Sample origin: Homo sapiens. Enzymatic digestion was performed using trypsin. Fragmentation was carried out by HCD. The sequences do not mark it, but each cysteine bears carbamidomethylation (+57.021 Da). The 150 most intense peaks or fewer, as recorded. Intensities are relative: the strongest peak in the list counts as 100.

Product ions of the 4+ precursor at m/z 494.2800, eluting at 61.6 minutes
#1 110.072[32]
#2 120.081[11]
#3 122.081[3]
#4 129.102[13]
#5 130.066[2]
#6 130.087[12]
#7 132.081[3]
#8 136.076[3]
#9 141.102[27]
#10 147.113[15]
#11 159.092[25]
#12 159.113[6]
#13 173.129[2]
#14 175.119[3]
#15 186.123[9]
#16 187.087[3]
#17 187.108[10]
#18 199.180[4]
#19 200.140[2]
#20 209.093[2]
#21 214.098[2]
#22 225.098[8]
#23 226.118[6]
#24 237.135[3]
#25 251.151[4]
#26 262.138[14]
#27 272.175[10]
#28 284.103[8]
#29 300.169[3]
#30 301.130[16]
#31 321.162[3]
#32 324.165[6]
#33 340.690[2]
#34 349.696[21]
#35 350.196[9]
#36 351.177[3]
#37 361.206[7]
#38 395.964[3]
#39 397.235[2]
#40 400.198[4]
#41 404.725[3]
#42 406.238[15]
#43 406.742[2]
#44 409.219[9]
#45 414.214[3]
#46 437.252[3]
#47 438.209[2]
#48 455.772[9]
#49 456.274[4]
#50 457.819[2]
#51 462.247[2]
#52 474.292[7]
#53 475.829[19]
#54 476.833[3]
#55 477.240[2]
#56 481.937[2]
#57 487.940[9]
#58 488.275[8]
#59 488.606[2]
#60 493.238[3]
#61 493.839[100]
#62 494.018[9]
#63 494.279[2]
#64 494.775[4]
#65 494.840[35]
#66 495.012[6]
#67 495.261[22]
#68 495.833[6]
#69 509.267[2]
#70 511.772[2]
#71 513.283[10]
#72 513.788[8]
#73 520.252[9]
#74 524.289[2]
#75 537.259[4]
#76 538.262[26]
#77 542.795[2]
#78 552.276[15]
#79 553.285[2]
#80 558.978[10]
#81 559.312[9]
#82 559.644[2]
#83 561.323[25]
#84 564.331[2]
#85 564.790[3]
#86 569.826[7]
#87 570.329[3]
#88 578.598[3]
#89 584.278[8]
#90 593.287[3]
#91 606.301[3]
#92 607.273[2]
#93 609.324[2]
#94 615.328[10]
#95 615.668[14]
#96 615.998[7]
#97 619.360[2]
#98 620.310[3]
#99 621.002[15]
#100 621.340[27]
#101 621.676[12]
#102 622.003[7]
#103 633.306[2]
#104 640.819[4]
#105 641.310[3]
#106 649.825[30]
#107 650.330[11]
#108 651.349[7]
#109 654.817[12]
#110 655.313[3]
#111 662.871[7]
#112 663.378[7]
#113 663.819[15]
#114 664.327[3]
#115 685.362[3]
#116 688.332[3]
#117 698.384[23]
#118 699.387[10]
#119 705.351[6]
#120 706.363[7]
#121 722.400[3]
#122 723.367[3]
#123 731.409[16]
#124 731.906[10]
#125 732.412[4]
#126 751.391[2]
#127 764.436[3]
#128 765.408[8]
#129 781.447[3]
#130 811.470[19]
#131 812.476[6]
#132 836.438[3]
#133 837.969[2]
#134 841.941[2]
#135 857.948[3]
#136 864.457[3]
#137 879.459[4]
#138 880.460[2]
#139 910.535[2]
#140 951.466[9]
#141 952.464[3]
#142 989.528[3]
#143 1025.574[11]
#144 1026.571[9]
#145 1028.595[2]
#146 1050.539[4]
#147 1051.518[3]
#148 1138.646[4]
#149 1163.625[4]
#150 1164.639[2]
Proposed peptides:
  IWNVHSVLN(+0.98)VLHSLVDK, 90%
Modified residues: deamidation on N9
Chemical formula: C91H144N24O25
Theoretical neutral mass: 1973.0734 Da
Error: +8.8 ppm
Bond coverage: 16 of 16
Taxon: Homo sapiens
Precursor neutral mass: 1973.091 Da
Residues whose order the peaks leave open: none
Peak assignments:
- y1, 147.113
- y2, 262.138
- y3, 361.206
- y4, 474.292
- y5, 561.323
- y6, 698.384
- y6 2+, 349.696
- y7, 811.470
- y7 2+, 406.238
- y8, 910.535
- y8 2+, 455.772
- y9, 1025.574
- y10, 1138.646
- y10 2+, 569.826
- y11 2+, 619.360
- y12 2+, 662.871
- y13 2+, 731.409
- y13 3+, 487.940
- y15 2+, 837.969
- y15 3+, 558.978
- y16 3+, 621.002
- b2, 300.169
- b3, 414.214
- b4, 513.283
- b7, 836.438
- b10, 1163.625
- y1-H2O, 129.102
- y1-NH3, 130.087
- y6-H2O 2+, 340.690
- y7-H2O 2+, 397.235
- y13-H2O 2+, 722.400
- b5-NH3, 633.306
- a2, 272.175
- p 4+, 494.279
- int. SV-CO, 159.113
- int. SV, 187.108
- int. HS, 225.098
- int. VH, 237.135
- int. LH, 251.151
- int. WN, 301.130
- int. VHS, 324.165
- int. NVH, 351.177
- int. WNV, 400.198
- int. HSVL, 437.252
- int. NVHS, 438.209
- int. WNVH, 537.259
- imm. H, 110.072
- imm. W, 159.092
- y6 2+ isotope, 350.196
- y7 2+ isotope, 406.742
- y8 2+ isotope, 456.274
- y13 3+ isotope, 488.275
- y13 3+ 2nd isotope, 488.606
- y15 3+ isotope, 559.312
- y15 3+ 2nd isotope, 559.644
- y10 2+ isotope, 570.329
- y16 3+ isotope, 621.340
- y16 3+ 2nd isotope, 621.676
- y12 2+ isotope, 663.378
- y6 isotope, 699.387
- y13 2+ isotope, 731.906
- y13 2+ 2nd isotope, 732.412
- y7 isotope, 812.476
- y9 isotope, 1026.571